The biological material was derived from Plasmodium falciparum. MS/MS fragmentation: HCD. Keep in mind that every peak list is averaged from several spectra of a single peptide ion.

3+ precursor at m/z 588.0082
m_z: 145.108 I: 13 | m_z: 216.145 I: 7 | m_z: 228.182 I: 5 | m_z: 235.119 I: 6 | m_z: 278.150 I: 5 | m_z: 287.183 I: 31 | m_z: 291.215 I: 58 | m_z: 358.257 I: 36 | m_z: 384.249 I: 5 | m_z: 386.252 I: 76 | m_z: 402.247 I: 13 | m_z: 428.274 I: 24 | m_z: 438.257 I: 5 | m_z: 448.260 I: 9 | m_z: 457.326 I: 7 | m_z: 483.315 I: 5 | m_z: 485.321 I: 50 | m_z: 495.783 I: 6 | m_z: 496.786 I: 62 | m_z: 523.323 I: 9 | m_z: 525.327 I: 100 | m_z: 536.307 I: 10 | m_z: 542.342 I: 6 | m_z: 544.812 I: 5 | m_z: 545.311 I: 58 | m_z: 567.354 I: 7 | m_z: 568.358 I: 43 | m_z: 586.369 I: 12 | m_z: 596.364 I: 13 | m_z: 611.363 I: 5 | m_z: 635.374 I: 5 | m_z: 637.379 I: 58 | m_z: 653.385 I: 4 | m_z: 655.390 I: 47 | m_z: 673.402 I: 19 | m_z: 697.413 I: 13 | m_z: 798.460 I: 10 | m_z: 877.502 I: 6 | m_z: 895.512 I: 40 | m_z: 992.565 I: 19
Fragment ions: 145.108 (tag ion), 216.145 (b1), 235.119 (int PH), 287.183 (b2), 291.215 (y1), 358.257 (a3), 386.252 (b3), 428.274 (y2), 448.260 (y7^2+), 457.326 (a4), 485.321 (b4), 496.786 (y8^2+), 525.327 (y3), 536.307 (y9-H2O^2+), 545.311 (y9^2+), 568.358 (b5-H2O), 586.369 (b5), 596.364 (y4), 655.390 (b6-H2O), 673.402 (b6), 697.413 (y5), 798.460 (y6), 877.502 (y7-H2O), 895.512 (y7), 992.565 (y8)
Rank 1: (itraq4)-AAVVTSPPPTTAPHK(itraq4) (99%)
Modified residues: an iTRAQ 4-plex tag on the N-terminus and an iTRAQ 4-plex tag on K15
Formula: C74[13C]6H132N20[15N]2O22
Theoretical neutral mass: 1761.0029 Da
Matched intensity: 84%
Cleavages seen: 14 of 14
Residues the ladder does not order: none